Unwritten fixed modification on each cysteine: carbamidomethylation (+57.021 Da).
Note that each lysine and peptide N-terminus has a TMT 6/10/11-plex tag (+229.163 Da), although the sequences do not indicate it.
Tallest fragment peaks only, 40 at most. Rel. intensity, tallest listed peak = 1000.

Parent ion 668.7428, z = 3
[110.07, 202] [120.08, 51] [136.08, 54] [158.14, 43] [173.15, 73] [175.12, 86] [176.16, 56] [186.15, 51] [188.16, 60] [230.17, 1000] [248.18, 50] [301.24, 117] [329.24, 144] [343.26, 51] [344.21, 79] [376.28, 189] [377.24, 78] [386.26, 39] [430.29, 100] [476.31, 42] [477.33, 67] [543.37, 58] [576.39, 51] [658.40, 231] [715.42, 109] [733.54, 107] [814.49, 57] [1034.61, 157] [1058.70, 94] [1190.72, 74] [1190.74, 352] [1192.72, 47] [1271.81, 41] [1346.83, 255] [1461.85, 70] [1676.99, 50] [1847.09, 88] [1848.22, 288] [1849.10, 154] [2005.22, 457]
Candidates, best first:
1) VTLN[Deamidated]GVPCKVTK (high, 99%)
Mods: deamidation on N4 | Chemical formula: C81[13C]12H161N18[15N]3O24S | Precursor mass error: +0.4 ppm | Explained intensity: 52% | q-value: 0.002 | Neutral mass: 2003.207 Da | Order not shown by the fragments: P7-K9
Identified fragments: 230.17 (intact tag); 1190.74 (y6); 1346.83 (y8); 658.40 (b4); 376.28 (y1); 329.24 (b1); 301.24 (a1); 715.42 (b5); 430.29 (b2); 1461.85 (y9); 477.33 (y2); 543.37 (b3); 814.49 (b6); 576.39 (y3)

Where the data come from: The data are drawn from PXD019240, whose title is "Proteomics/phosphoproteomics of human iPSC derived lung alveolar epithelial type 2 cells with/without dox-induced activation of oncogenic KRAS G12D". Source organism: Homo sapiens. Recorded for this sample: strain: iPSC line with NKX2-1 GFP and SFTPC tdTomato reporters; material: iPSC-derived alveolar epithelial type 2 cells; genotype: doxycycline-inducible KRAS G12D in AAVS1; extract: whole proteome; tmt mix: doxycycline vs vehicle. Enzyme: trypsin. Run on Q Exactive HF-X. Fragment m/z values are singly charged equivalents where a charge could be assigned, and as recorded otherwise.